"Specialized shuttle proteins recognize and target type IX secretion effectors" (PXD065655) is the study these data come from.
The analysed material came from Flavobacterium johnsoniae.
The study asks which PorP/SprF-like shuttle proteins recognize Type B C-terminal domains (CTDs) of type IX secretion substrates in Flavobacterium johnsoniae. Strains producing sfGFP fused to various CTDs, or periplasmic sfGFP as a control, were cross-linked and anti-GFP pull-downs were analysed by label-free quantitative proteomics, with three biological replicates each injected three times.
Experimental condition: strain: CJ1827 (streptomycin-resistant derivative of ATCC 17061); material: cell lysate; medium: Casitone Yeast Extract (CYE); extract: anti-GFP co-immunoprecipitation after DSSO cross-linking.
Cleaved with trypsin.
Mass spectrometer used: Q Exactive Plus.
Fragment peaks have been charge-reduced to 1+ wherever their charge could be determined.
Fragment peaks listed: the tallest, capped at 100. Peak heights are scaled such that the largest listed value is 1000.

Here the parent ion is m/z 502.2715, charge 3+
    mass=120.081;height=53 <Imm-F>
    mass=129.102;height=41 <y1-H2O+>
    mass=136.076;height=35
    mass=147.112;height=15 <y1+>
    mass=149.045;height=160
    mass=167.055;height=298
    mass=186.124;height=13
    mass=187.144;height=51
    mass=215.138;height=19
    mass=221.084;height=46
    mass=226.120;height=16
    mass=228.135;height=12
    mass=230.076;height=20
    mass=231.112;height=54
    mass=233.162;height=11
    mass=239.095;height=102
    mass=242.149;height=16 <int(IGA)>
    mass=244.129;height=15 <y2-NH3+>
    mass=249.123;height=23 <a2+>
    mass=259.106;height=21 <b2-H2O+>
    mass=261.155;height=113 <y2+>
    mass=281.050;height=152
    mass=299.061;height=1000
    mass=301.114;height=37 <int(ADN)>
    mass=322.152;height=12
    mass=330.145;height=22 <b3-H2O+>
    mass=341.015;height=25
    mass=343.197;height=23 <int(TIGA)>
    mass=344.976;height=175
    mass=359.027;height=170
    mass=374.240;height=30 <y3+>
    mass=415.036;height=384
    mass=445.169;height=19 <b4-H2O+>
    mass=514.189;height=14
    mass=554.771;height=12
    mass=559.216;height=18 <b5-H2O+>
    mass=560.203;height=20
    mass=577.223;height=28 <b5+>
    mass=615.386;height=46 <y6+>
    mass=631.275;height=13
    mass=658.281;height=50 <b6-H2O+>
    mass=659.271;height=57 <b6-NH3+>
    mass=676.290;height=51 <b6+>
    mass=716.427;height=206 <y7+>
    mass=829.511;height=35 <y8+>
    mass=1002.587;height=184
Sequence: EFADNVITIGAINK, probability 99%
Formula: C67H109N17O22
Calculated monoisotopic mass: 1503.7933 Da
Intensity explained: 23%
Source protein: Subtilase family protein (SAMN05444388_101751, A0A1M5H8U8)
Residues: 406-419
Protein's organism: Flavobacterium johnsoniae
Precursor neutral mass: 1503.793 Da
Order not fixed by the main ion series: E1-N5, I9-A11